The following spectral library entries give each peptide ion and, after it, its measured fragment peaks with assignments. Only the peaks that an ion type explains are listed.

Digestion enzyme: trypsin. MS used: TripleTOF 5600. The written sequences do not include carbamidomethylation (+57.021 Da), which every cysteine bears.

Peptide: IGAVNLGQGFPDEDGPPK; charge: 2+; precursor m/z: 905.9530
1470.668 = 47 (b15); 1453.612 = 9 (b15-NH3); 1413.661 = 31 (b14); 1356.636 = 13 (y13); 1243.572 = 87 (y12); 1186.537 = 17 (y11);
1169.486 = 9 (y11-NH3); 1168.564 = 9 (y11-H2O); 1058.493 = 52 (y10); 1001.468 = 22 (y9); 957.532 = 26 (b10); 941.523 = 5 (b10-NH3 M+1);
940.506 = 17 (b10-NH3); 897.427 = 22 (parent-NH3 2+); 854.387 = 100 (y8); 753.418 = 13 (b8); 642.303 = 22 (y6); 625.388 = 10 (b7);
608.357 = 9 (b7-NH3); 568.349 = 26 (b6); 551.320 = 43 (b6-NH3); 513.263 = 9 (y5); 455.268 = 22 (b5); 438.225 = 22 (b5-NH3);
398.237 = 47 (y4); 356.190 = 17 (int(LGQG)); 341.228 = 14 (b4); 313.229 = 9 (a4); 242.150 = 13 (b3)
Est. probability: 0.99

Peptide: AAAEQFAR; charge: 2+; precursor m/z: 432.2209
792.386 = 13 (y7); 775.377 = 3 (y7-NH3); 721.359 = 100 (y6); 704.338 = 8 (y6-NH3); 703.357 = 6 (y6-H2O); 650.325 = 58 (y5);
632.310 = 23 (y5-H2O); 521.284 = 72 (y4); 504.256 = 20 (y4-NH3); 503.270 = 11 (y4-H2O); 476.207 = 6 (int(AEQF)); 400.183 = 6 (int(AAEQ));
393.230 = 23 (y3); 376.206 = 13 (y3-NH3); 361.192 = 20 (y6 2+); 343.162 = 6 (b4); 330.145 = 3 (int(AEQ) M+1); 329.147 = 26 (int(AEQ));
258.114 = 17 (int(EQ)); 246.158 = 24 (y2); 240.100 = 13 (int(EQ-H2O)); 229.129 = 11 (y2-NH3); 219.116 = 13 (int(FA)); 214.120 = 15 (b3);
201.084 = 13 (int(AE)); 175.122 = 38 (y1); 158.092 = 10 (y1-NH3); 143.081 = 51 (b2); 120.080 = 15 (imm F); 115.086 = 66 (a2);
102.054 = 11 (imm E); 101.070 = 10 (imm Q)
Est. probability: 0.99